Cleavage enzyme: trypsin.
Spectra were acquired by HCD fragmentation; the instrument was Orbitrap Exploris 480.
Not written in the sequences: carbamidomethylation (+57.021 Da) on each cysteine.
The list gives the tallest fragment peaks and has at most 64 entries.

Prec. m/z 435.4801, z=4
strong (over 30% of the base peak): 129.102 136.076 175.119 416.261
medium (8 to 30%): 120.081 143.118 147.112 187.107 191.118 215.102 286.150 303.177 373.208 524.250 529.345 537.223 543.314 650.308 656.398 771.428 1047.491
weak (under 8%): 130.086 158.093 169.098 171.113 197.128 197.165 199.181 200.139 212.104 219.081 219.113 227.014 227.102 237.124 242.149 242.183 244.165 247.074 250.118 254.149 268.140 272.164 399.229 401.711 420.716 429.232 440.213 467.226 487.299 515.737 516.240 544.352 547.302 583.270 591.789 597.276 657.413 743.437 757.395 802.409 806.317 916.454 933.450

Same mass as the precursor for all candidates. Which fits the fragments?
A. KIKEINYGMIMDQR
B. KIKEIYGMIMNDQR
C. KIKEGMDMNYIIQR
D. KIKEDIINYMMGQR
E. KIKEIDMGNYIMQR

KIKEGMDMNYIIQR, labeled C. Matched b and y ions: 3 for A, 3 for B, 12 for C, 4 for D and 4 for E.

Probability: 0.99
Annotated peaks: 136.076 [imm. Y] | 158.093 [y1-NH3] | 175.119 [y1] | 219.081 [int(MD-CO)] | 242.149 [int(IQ)] | 242.183 [b2] | 247.074 [int(MD)] | 268.140 [b7+++] | 286.150 [y2-NH3] | 303.177 [y2] | 399.229 [y3-NH3] | 401.711 [b7++] | 416.261 [y3] | 467.226 [b8++] | 515.737 [b9-NH3++] | 516.240 [b9-NH3++ 13C] | 524.250 [b9++] | 529.345 [y4] | 583.270 [y9-H2O++] | 802.409 [b7] | 933.450 [b8] | 1047.491 [b9]
Another precursor seems to contribute: VDLGLPEK, 2+, precursor 435.75. Ions: 147.112 [y1] | 215.102 [b2] | 373.208 [y3] | 543.314 [y5] | 656.398 [y6] | 771.428 [y7]